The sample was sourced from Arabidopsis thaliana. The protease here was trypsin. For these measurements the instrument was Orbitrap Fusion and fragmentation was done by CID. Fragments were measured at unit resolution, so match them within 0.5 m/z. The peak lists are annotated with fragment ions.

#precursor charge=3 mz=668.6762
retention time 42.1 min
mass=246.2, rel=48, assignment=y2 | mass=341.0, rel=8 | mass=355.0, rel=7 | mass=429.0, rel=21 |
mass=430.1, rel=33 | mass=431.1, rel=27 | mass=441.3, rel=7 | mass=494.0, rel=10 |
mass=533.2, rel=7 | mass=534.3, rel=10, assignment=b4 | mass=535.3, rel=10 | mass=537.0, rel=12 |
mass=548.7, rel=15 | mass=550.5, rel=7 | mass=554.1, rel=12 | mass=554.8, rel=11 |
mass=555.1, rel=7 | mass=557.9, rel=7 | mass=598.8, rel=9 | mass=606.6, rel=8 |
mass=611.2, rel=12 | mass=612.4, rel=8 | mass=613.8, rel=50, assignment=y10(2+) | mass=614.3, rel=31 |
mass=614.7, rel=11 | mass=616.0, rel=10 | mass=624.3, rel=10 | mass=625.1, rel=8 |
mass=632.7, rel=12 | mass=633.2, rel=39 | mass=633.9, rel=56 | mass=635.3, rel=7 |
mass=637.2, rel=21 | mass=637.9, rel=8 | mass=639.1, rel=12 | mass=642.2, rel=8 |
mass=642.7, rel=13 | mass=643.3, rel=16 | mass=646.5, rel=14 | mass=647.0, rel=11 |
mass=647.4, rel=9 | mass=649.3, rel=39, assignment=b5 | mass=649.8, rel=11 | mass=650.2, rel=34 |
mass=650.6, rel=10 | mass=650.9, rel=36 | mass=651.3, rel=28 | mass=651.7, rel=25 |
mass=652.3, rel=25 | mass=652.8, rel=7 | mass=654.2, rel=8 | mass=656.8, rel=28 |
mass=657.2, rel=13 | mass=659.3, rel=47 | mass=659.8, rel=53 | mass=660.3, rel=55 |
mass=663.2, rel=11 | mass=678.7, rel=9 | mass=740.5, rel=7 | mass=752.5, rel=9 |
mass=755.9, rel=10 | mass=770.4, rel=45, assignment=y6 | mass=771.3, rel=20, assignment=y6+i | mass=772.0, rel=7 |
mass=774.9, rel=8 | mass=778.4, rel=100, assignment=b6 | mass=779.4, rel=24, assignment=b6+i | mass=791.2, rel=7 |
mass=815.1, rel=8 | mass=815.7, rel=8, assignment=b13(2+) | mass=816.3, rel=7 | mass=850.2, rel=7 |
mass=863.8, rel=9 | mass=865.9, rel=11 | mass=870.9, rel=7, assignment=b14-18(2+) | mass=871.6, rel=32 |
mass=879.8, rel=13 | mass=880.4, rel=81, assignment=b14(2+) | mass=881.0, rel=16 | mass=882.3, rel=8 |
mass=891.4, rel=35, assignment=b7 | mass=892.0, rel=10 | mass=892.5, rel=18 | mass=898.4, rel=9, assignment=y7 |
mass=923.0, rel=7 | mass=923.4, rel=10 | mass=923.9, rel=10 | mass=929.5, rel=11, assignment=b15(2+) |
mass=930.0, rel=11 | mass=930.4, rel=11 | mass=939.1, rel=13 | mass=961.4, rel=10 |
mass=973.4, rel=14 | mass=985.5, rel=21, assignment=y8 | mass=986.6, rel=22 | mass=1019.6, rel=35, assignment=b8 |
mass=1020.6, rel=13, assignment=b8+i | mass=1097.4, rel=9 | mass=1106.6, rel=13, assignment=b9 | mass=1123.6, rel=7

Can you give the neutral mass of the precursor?
2003.007 Da, where the mass equals 3 times (m/z − 1.00728).

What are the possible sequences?
1. RLTYDEIQSKTYMEVK 99%

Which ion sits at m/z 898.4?
For m/z 898.4, the assignment is y7: the last 7 residues (KTYMEVK), charge 1+.

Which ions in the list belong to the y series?
y2, y6, y7, y8 and y10.

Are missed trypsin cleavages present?
Yes, 2: after R1 and K10.

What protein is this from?
Oxygen-evolving enhancer protein 1-1, chloroplastic (PSBO1, P23321), residues 91 to 106; it is shared, with other genes numbering 5.